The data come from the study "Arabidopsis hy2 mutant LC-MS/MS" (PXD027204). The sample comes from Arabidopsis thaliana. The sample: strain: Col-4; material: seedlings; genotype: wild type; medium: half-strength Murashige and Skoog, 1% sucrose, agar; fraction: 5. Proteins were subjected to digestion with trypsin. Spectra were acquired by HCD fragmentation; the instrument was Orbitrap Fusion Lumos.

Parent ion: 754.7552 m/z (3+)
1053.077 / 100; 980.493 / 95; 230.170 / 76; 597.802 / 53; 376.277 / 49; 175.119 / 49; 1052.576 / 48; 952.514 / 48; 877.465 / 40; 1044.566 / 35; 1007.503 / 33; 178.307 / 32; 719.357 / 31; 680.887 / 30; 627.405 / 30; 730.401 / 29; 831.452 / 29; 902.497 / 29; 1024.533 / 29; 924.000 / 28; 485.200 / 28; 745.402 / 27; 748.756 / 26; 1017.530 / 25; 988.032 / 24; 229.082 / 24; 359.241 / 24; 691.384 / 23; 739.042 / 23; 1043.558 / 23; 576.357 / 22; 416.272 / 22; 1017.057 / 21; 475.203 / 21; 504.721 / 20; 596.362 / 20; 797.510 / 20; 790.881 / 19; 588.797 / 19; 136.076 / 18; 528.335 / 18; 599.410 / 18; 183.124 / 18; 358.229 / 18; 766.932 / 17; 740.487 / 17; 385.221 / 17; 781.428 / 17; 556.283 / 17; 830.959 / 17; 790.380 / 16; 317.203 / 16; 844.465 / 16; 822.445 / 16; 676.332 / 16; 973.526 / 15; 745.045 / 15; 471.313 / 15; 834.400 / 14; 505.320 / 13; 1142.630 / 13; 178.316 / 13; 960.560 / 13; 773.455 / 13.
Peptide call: [+229.1629]-SVWQASK[+229.1629]DEATLEAIR [99%]
Chemical formula: C94[13C]8H166N24[15N]2O31 | Precursor mass error: +0.7 ppm | Explained intensity: 33% | Cleavages seen: 11 of 15 | Precursor neutral mass: 2261.244 Da | Order taken from the database: A5-K7, A10-T11, L12-E13
Assigned peaks:
- y1, 175.119
- y3, 359.241
- y7, 773.455
- y8, 902.497
- y9, 1017.530
- y12^2, 766.932
- y13^2, 830.959
- y14^2, 924.000
- y15^2, 973.526
- b1, 317.203
- b2, 416.272
- b8^2, 680.887
- b9^2, 745.402
- b11^2, 831.452
- b13^2, 952.514
- b14^2, 988.032
- b15^2, 1044.566
- b11-H2O^2, 822.445
- p-H2O^3, 748.756
- cleaved tag, 230.170